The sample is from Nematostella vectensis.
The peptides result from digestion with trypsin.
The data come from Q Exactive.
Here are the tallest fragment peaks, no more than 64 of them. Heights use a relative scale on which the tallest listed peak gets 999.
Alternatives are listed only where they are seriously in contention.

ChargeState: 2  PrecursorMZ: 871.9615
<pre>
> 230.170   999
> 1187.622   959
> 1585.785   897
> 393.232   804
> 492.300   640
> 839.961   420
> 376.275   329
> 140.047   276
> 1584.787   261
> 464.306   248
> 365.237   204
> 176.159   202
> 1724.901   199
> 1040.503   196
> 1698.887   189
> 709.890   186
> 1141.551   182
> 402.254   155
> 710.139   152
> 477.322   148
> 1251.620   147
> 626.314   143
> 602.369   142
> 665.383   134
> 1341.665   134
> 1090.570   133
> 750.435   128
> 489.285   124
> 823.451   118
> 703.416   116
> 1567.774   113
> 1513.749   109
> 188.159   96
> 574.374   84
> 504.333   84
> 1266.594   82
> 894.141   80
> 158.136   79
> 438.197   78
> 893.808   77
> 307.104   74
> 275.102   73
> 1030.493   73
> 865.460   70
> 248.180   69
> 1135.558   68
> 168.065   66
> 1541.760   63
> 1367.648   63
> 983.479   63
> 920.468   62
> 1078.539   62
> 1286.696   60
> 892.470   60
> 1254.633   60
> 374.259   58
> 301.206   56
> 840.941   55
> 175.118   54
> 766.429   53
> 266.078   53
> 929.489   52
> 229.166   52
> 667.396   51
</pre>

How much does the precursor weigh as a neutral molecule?
1741.908 Da, the result of (m/z minus 1.00728) times 2.

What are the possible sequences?
  [+229.1629]-YVPPQDM[+15.9949]YQK[+229.1629] (firm, 99%)

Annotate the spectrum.
230.170 = whole tag; 365.237 = a1; 376.275 = y1; 393.232 = b1; 438.197 = internal PPQD; 464.306 = a2; 492.300 = b2; 504.333 = y2; 626.314 = y8++; 667.396 = y3; 750.435 = y4-CH4SO; 839.961 = prec-CH4SO++; 865.460 = y5-CH4SO; 929.489 = b6; 1090.570 = y7-CH4SO; 1187.622 = y8-CH4SO; 1251.620 = y8; 1286.696 = y9-CH4SO; 1367.648 = b9

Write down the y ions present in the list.
y1, y2, y3 and y8.

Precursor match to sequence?
Theory gives m/z 871.9630; the error is then -1.7 ppm.